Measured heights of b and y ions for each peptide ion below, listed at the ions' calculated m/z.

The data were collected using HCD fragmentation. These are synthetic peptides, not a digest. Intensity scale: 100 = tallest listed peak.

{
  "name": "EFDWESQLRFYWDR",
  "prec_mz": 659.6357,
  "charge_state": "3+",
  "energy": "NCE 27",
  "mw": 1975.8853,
  "ms2": [[175.119,6,"y1"],[277.118,4,"b2"],[392.145,2,"b3"],[471.733,8,"y6++"],[476.225,3,"y3"],[528.275,8,"y7++"],[592.304,8,"y8++"],[635.820,72,"y9++"],[639.289,2,"y4"],[700.341,100,"y10++"],[786.357,4,"y5"],[793.381,51,"y11++"],[850.894,68,"y12++"],[924.429,3,"y13++"]]
}

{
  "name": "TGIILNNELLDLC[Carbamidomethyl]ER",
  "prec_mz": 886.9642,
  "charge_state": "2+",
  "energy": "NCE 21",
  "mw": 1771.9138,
  "ms2": [[159.076,1,"b2"],[175.119,11,"y1"],[272.160,75,"b3"],[304.162,13,"y2"],[385.245,74,"b4"],[464.192,56,"y3"],[498.329,47,"b5"],[577.276,32,"y4"],[612.372,14,"b6"],[638.304,4,"y10++"],[692.303,94,"y5"],[694.846,14,"y11++"],[726.414,11,"b7"],[751.388,59,"y12++"],[805.387,65,"y6"],[807.930,12,"y13++"],[836.440,3,"y14++"],[855.457,22,"b8"],[918.471,53,"y7"],[968.541,23,"b9"],[1047.514,33,"y8"],[1081.625,24,"b10"],[1161.557,46,"y9"],[1196.652,16,"b11"],[1275.600,100,"y10"],[1309.736,14,"b12"],[1388.684,79,"y11"],[1469.767,3,"b13"],[1501.768,13,"y12"],[1598.809,3,"b14"]]
}

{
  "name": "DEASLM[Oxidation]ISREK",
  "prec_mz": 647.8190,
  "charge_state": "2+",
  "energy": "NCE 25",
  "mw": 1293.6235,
  "ms2": [[245.077,67,"b2"],[316.114,33,"b3"],[403.146,17,"b4"],[490.266,33,"y8++"],[519.289,33,"y4"],[525.784,100,"y9++"],[590.306,67,"y10++"],[632.373,33,"y5"],[779.408,50,"y6"],[892.492,17,"y7"],[979.524,33,"y8"]]
}

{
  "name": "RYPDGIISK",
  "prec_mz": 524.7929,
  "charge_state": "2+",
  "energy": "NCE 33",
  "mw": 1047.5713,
  "ms2": [[147.113,48,"y1"],[234.145,89,"y2"],[320.172,4,"b2"],[347.229,13,"y3"],[351.682,2,"b6++"],[408.224,2,"b7++"],[451.740,3,"b8++"],[517.334,8,"y5"],[532.251,31,"b4"],[589.273,45,"b5"],[632.361,1,"y6"],[702.357,100,"b6"],[729.414,25,"y7"],[815.441,55,"b7"],[892.477,2,"y8"],[902.473,21,"b8"]]
}

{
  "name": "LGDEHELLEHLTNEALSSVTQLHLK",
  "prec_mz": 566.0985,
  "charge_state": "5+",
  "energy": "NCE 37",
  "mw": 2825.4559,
  "ms2": [[147.113,16,"y1"],[171.113,8,"b2"],[260.197,19,"y2"],[286.140,5,"b3"],[370.227,8,"y6++"],[397.256,50,"y3"],[419.761,5,"y7++"],[506.793,9,"y9++"],[510.340,35,"y4"],[544.262,8,"b14+++"],[552.241,9,"b5"],[587.280,40,"b10++"],[638.398,21,"y5"],[643.822,9,"b11++"],[681.284,21,"b6"],[694.346,14,"b12++"],[739.446,100,"y6"],[751.368,44,"b13++"],[794.368,18,"b7"],[815.889,55,"b14++"],[838.515,19,"y7"],[851.408,23,"b15++"],[907.452,6,"b8"],[925.547,17,"y8"],[1012.579,25,"y9"],[1036.495,17,"b9"],[1173.553,14,"b10"],[1387.685,5,"b12"]]
}

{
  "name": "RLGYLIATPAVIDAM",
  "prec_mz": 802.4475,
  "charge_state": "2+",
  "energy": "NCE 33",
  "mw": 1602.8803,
  "ms2": [[150.058,35,"y1"],[221.095,31,"y2"],[336.122,9,"y3"],[394.245,10,"b7++"],[444.769,23,"b8++"],[449.206,7,"y4"],[490.277,3,"b4"],[493.295,9,"b9++"],[528.814,30,"b10++"],[548.275,1,"y5"],[578.348,11,"b11++"],[603.361,13,"b5"],[787.482,37,"b7"],[817.412,2,"y8"],[888.530,100,"b8"],[1056.620,76,"b10"],[1155.688,72,"b11"],[1268.772,14,"b12"],[1383.799,18,"b13"]]
}

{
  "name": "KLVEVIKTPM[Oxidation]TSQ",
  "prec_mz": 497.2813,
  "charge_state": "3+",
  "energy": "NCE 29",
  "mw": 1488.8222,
  "ms2": [[147.076,100,"y1"],[234.108,28,"y2"],[242.186,8,"b2"],[335.156,4,"y3"],[341.255,10,"b3"],[456.300,7,"b8++"],[470.297,15,"b4"],[504.826,7,"b9++"],[569.366,33,"b5"],[578.344,25,"b10++"],[579.244,4,"y5"],[628.868,11,"b11++"],[672.384,14,"b12++"],[680.292,3,"y6"],[682.450,20,"b6"],[808.387,3,"y7"],[810.545,1,"b7"],[911.592,2,"b8"]]
}

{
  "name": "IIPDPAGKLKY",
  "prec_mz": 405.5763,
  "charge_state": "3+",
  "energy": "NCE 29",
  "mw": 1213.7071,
  "ms2": [[182.081,7,"y1"],[227.175,25,"b2"],[310.176,7,"y2"],[388.737,100,"y7++"],[423.260,3,"y3"],[446.250,8,"y8++"],[494.777,33,"y9++"],[551.319,1,"y10++"],[608.377,7,"y5"],[679.414,7,"y6"],[776.466,45,"y7"],[891.493,7,"y8"]]
}

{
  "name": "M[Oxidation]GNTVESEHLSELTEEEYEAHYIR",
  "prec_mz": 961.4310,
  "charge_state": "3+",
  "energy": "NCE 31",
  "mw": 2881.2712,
  "ms2": [[175.119,42,"y1"],[205.064,69,"b2"],[288.203,20,"y2"],[294.666,10,"y4++"],[319.107,45,"b3"],[330.185,10,"y5++"],[420.155,23,"b4"],[451.266,58,"y3"],[476.238,19,"y7++"],[501.203,34,"b9++"],[519.223,11,"b5"],[540.759,9,"y8++"],[588.325,58,"y4"],[605.280,5,"y9++"],[648.266,14,"b6"],[659.362,93,"y5"],[665.783,18,"b12++"],[669.802,7,"y10++"],[720.326,14,"y11++"],[788.405,71,"y6"],[884.905,7,"y14++"],[951.468,100,"y7"],[1001.399,14,"b9"],[1009.976,32,"y16++"],[1080.511,70,"y8"],[1114.483,8,"b10"],[1182.535,41,"y19++"],[1209.553,65,"y9"],[1232.069,27,"y20++"],[1282.593,15,"y21++"],[1338.596,56,"y10"],[1339.615,42,"y22++"],[1368.125,7,"y23++"],[1439.644,72,"y11"],[1552.728,24,"y12"],[1681.770,14,"y13"],[1768.802,41,"y14"],[1881.886,13,"y15"]]
}